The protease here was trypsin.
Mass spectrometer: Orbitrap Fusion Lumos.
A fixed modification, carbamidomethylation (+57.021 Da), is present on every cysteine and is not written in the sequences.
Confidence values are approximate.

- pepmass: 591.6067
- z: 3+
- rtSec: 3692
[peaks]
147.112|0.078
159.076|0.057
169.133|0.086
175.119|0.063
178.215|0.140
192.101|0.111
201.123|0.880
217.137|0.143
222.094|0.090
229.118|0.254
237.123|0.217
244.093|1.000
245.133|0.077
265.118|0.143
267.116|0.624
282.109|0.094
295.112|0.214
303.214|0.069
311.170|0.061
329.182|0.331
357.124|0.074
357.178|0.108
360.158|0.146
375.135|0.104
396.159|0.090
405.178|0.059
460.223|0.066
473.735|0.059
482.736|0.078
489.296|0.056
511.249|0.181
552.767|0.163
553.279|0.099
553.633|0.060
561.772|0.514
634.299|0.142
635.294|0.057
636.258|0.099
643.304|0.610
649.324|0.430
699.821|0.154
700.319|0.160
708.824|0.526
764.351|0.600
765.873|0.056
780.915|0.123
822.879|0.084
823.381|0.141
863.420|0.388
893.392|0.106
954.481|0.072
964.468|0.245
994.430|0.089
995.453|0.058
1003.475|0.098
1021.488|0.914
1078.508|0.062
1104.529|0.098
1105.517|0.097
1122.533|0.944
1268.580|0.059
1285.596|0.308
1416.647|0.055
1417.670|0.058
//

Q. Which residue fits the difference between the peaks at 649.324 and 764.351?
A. They sit 115.027 apart, and that matches aspartate (D) (residue mass 115.027).

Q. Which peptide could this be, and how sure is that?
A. GADIMYTGTVDCWRK [near certain, 99%]

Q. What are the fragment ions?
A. y1 147.112; y2 303.214; y3 489.296; y4 649.324; y5 764.351; y6 863.420; y7 964.468; y7++ 482.736; y8 1021.488; y8++ 511.249; y9 1122.533; y9++ 561.772; y10 1285.596; y10++ 643.304; y11 1416.647; y11++ 708.824; y13++ 822.879; b3 244.093; b4 357.178; y7-H2O++ 473.735; y8-H2O 1003.475; y9-H2O 1104.529; y9-NH3 1105.517; y9-H2O++ 552.767; y10-NH3 1268.580; y10-H2O++ 634.299; y11-H2O++ 699.821; a4 329.182; TG internal 159.076; TV internal 201.123; IM-CO internal 217.137; DI internal 229.118; YT-CO internal 237.123; IM internal 245.133; YT internal 265.118; MY-CO internal 267.116; MY internal 295.112; DIM internal 360.158; VDC internal 375.135; MYT internal 396.159; y11-H2O++ isotope 700.319; y13++ isotope 823.381

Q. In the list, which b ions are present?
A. b3 and b4.

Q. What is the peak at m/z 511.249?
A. m/z 511.249 corresponds to y8++, i.e. the last 8 residues (GTVDCWRK), charge 2+.

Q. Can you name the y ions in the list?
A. y1, y2, y3, y4, y5, y6, y7, y8, y9, y10, y11 and y13.